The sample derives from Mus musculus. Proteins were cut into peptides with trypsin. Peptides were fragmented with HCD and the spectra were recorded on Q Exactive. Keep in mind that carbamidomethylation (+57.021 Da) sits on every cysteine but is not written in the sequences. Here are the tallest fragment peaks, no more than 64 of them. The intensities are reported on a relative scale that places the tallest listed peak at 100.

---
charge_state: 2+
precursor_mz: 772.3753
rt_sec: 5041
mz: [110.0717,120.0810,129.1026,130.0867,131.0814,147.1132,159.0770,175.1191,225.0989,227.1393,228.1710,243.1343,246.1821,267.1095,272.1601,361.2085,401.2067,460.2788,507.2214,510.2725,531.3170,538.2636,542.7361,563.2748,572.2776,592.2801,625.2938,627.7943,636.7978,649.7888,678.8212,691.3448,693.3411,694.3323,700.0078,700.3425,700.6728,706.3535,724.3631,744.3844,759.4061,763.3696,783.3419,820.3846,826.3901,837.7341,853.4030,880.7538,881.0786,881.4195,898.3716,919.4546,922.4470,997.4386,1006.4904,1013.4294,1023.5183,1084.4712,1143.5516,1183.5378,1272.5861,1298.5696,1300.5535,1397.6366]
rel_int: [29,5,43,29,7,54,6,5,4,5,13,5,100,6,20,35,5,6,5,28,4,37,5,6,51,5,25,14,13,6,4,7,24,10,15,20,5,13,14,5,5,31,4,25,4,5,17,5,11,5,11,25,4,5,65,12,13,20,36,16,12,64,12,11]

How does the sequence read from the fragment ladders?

With a charge of 2+, the precursor at m/z 772.3753 amounts to 1542.736 Da as a neutral molecule.

y series | from C-terminus | start H2O + H+ (19.018):
y1 147.1132: +128.0954 = K
y2 246.1821: +99.0689 = V
y3 361.2085: +115.0264 = D
y4 460.2788: +99.0703 = V
y5 531.3170: +71.0382 = A
y6 691.3448: +160.0278 = C(+57.02)
y7 820.3846: +129.0398 = maybe E
y8 919.4546: +99.0700 = V
y9 1006.4904: +87.0358 = S
y10 1143.5516: +137.0612 = H
y11 1272.5861: +129.0345 = E
Final y -> MH+: 271.16 = residues not identified by this step

For the b series, read from the N-terminus and start from a proton (1.007):
b2 159.0770: +158.0697 = a gap consistent with A + S, or G + T
b3 272.1601: +113.0831 = L/I
b4 401.2067: +129.0466 = E
b5 538.2636: +137.0569 = H
b6 625.2938: +87.0302 = S
b7 724.3631: +99.0693 = V
b8 853.4030: +129.0399 = maybe E
b9 1013.4294: +160.0264 = C(+57.02)
b10 1084.4712: +71.0418 = A
b11 1183.5378: +99.0666 = V
b12 1298.5696: +115.0318 = D
b13 1397.6366: +99.0670 = V
Step from the last b ion to MH+ less water: 128.10 = K

Together the steps give (158.0697 Da)LEHSV(129.0399 Da)CAVDVK, with each open stretch written as its mass. Read L as L or I.

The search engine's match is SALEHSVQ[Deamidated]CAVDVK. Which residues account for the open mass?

SA accounts for the 158.0697 gap (calc. 158.069).
Q[Deamidated] accounts for the 129.0399 gap (calc. 129.043).
Total: 1542.735 Da calculated, 1542.736 Da from the precursor.

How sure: secure
Fragment matches: 147.1132 = y1+, 246.1821 = y2+, 361.2085 = y3+, 460.2788 = y4+, 531.3170 = y5+, 691.3448 = y6+, 820.3846 = y7+, 919.4546 = y8+, 1006.4904 = y9+, 1143.5516 = y10+, 572.2776 = y10++, 1272.5861 = y11+, 636.7978 = y11++, 693.3411 = y12++, 159.0770 = b2+, 272.1601 = b3+, 401.2067 = b4+, 538.2636 = b5+, 625.2938 = b6+, 724.3631 = b7+, 853.4030 = b8+, 1013.4294 = b9+, 507.2214 = b9++, 1084.4712 = b10+, 542.7361 = b10++, 1183.5378 = b11+, 592.2801 = b11++, 1298.5696 = b12+, 649.7888 = b12++, 1397.6366 = b13+, 129.1026 = y1-H2O+, 130.0867 = y1-NH3+, 228.1710 = y2-H2O+, 563.2748 = y10-H2O++, 627.7943 = y11-H2O++, 706.3535 = b7-H2O+, 131.0814 = a2+, 763.3696 = parent-H2O++, 225.0989 = internal HS, 243.1343 = internal LE, 267.1095 = internal EH, 110.0717 = immonium H